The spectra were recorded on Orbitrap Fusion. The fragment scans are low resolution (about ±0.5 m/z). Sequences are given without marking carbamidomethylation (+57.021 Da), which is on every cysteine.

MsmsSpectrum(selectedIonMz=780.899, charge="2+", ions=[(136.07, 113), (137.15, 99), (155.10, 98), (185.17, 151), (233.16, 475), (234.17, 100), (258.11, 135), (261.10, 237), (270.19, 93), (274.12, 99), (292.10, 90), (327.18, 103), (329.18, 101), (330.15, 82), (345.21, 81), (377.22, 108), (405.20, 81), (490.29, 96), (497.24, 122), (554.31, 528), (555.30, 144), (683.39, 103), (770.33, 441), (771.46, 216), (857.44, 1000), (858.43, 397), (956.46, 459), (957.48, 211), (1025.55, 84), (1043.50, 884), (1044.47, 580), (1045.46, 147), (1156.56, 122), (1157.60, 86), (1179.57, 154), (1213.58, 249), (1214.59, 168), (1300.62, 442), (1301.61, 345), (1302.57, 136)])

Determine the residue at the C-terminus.
Arginine, i.e. R.

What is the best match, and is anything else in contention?
LFSGLSVSSEGPSQR(+10)
Confidence in the match: near certain, 99%

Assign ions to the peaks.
{"185.17": "y1", "233.16": "a2", "261.10": "b2", "377.22": "a4", "405.20": "b4", "490.29": "a5", "497.24": "y4", "554.31": "y5", "555.30": "y5 M+1", "683.39": "y6", "770.33": "y7", "771.46": "y7 M+1", "857.44": "y8", "858.43": "y8 M+1", "956.46": "y9", "957.48": "y9 M+1", "1025.55": "y10-H2O", "1043.50": "y10", "1044.47": "y10 M+1", "1156.56": "y11", "1157.60": "y11 M+1", "1213.58": "y12", "1214.59": "y12 M+1", "1300.62": "y13", "1301.61": "y13 M+1"}

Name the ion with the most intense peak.
m/z 857.44 corresponds to y8, i.e. the last 8 residues (SSEGPSQR), charge 1+.

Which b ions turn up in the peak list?
b2 and b4.

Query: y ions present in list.
y1, y4, y5, y6, y7, y8, y9, y10, y11, y12 and y13.

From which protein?
Disks large-associated protein 5 (DLGAP5, Q15398), residues 622 to 636.